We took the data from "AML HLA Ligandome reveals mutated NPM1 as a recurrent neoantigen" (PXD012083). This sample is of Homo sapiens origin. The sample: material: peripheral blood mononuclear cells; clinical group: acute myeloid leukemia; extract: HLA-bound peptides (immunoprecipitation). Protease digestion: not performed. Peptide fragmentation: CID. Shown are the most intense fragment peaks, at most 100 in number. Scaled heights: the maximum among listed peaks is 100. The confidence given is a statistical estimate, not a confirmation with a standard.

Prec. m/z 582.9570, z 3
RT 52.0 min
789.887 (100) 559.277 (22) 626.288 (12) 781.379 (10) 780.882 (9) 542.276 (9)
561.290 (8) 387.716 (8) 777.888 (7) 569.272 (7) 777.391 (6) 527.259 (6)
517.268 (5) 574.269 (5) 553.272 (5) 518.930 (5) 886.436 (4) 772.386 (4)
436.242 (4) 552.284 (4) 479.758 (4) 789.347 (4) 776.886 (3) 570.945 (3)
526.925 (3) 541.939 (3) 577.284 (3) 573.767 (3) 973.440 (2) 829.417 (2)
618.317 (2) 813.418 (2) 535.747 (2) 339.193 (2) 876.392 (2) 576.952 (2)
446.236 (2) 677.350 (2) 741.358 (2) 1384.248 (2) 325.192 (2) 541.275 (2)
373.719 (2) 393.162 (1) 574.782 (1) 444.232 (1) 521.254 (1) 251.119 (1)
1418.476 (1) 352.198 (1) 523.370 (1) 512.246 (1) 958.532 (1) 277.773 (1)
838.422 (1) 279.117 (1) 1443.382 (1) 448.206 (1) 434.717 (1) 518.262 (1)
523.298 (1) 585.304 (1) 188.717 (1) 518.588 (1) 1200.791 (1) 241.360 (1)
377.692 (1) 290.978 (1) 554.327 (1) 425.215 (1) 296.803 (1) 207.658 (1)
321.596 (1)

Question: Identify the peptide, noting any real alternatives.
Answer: APPTRGPPPSYGGSSRY
Conf.: confident, 99%

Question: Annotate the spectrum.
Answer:
339.193 b7²⁺
387.716 b8²⁺
425.215 y3
436.242 b9²⁺
479.758 b10²⁺
512.246 y4
523.298 b5
526.925 y15³⁺
535.747 y10²⁺
552.284 b11-H2O²⁺
559.277 y16³⁺
561.290 b11²⁺
569.272 y5
576.952 prec-H2O³⁺
577.284 prec-NH3³⁺
618.317 b13²⁺
626.288 y6
741.358 y14²⁺
780.882 y15-H2O²⁺
781.379 y15-NH3²⁺
789.347 y7
789.887 y15²⁺
829.417 y16-H2O²⁺
838.422 y16²⁺
876.392 y8
973.440 y9